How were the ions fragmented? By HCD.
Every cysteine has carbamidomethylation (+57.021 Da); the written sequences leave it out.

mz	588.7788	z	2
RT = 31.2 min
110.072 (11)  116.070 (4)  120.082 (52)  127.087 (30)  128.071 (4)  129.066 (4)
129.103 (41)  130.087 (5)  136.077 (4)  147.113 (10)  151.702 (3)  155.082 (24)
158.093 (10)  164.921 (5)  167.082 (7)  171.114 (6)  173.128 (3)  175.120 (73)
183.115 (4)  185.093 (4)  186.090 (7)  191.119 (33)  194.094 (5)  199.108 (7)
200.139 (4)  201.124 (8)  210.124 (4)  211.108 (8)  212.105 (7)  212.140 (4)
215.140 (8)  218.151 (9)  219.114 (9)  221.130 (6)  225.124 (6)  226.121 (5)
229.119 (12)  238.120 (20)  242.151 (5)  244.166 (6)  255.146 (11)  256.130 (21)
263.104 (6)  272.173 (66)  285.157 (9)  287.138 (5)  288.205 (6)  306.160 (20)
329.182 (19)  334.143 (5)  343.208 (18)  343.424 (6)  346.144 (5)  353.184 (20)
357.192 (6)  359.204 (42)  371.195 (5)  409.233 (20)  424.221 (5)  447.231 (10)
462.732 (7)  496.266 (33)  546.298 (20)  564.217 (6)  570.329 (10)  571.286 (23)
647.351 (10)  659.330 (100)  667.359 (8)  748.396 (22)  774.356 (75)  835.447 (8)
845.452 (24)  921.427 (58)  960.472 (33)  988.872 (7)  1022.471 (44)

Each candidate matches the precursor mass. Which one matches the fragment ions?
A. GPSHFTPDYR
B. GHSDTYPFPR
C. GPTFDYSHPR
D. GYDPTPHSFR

C. Matches among the b and y ions: 3 for A, 2 for B, 10 for C and 1 for D.

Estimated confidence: 0.99
Labelled peaks:
y5: 659.330
y6: 774.356
y1: 175.120
y2: 272.173
y7: 921.427
imm(F): 120.082
y8: 1022.471
y4: 496.266
a2: 127.087
b2: 155.082
b3: 256.130
b3-H2O: 238.120
y3: 409.233
y2-NH3: 255.146
imm(H): 110.072
y1-NH3: 158.093
int PT: 199.108
int PT-CO: 171.114
int FD: 263.104
imm(Y): 136.077